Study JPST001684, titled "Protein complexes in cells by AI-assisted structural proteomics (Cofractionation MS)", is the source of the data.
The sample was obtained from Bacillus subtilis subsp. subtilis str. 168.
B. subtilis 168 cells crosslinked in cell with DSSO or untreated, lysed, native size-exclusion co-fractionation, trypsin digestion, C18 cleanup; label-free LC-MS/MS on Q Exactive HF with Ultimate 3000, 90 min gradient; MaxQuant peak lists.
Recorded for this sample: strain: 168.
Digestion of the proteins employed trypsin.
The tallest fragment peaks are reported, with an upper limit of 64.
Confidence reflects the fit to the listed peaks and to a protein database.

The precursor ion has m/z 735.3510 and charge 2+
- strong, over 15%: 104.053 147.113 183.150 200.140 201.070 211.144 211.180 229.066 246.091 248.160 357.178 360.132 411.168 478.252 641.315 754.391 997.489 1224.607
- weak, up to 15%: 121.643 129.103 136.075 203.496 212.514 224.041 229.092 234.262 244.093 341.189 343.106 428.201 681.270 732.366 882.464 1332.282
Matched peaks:
- 104.053: immonium M
- 129.103: y1-H2O
- 136.075: immonium Y
- 147.113: y1
- 229.066: b2-NH3
- 229.092: NN internal
- 244.093: DQ internal
- 246.091: b2
- 248.160: y2
- 343.106: b3-NH3
- 357.178: IDQ internal
- 360.132: b3
- 478.252: y4
- 641.315: y5
- 754.391: y6
- 882.464: y7
- 997.489: y8
- 1224.607: y10
Peptide: MNNIDQLYTETK 99%
Theoretical neutral mass: 1468.6868 Da | Precursor error: +0.4 ppm | Share of listed intensity explained: 72% | Cleavages seen: 9 of 11 | Protein: Flagellar protein FliT (fliT, P39740) | Protein positions: 1-12 | Protein's organism: Bacillus subtilis | Observed mass: 1468.687 Da | Order not shown by the fragments: M1-N2, T9-E10